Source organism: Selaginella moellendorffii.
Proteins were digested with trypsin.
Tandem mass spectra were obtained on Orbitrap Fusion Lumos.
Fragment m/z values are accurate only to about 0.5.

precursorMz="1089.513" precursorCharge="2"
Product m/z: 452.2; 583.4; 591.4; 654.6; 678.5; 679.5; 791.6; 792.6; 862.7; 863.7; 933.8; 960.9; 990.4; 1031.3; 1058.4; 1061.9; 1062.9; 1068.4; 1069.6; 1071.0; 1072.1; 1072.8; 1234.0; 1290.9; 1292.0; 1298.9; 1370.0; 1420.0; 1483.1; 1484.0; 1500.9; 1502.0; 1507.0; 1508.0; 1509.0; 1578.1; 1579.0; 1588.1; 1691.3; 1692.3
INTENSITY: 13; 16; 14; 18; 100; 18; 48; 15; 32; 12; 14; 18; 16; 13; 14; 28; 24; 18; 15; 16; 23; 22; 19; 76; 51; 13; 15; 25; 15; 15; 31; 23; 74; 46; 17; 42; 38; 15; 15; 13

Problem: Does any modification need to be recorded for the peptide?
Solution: No reportable modification.

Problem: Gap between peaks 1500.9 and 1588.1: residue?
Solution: Observed 87.2, residue mass 87.0, matched to serine (S).

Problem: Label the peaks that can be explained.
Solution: 591.4 (y5) | 678.5 (y6 +S) | 791.6 (y7 +I) | 862.7 (y8 +A) | 933.8 (y9 +A) | 1061.9 (y10 +Q) | 1234.0 (y12 +GD) | 1290.9 (y13 +G) | 1420.0 (y14 +E) | 1507.0 (y15 +S) | 1578.1 (y16 +A) | 1691.3 (y17 +L) | 960.9 (y20²⁺ +GTA) | 1500.9 (b16) | 1588.1 (b17 +S) | 583.4 (b6-H2O) | 654.6 (b7-H2O) | 1298.9 (b14-H2O) | 1370.0 (b15-H2O) | 1483.1 (b16-H2O) | 1484.0 (b16-NH3) | 679.5 (y6 iso1) | 792.6 (y7 iso1) | 863.7 (y8 iso1) | 1292.0 (y13 iso1) | 1502.0 (b16 iso1) | 1508.0 (y15 iso1) | 1579.0 (y16 iso1) | 1692.3 (y17 iso1)

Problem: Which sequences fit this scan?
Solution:
1) EEGTALASEGGDQAAISSLESR [99%]

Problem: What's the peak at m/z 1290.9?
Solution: m/z 1290.9 = y13; the last 13 residues (GGDQAAISSLESR), charge 1+.

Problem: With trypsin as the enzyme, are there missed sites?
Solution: No missed cleavages.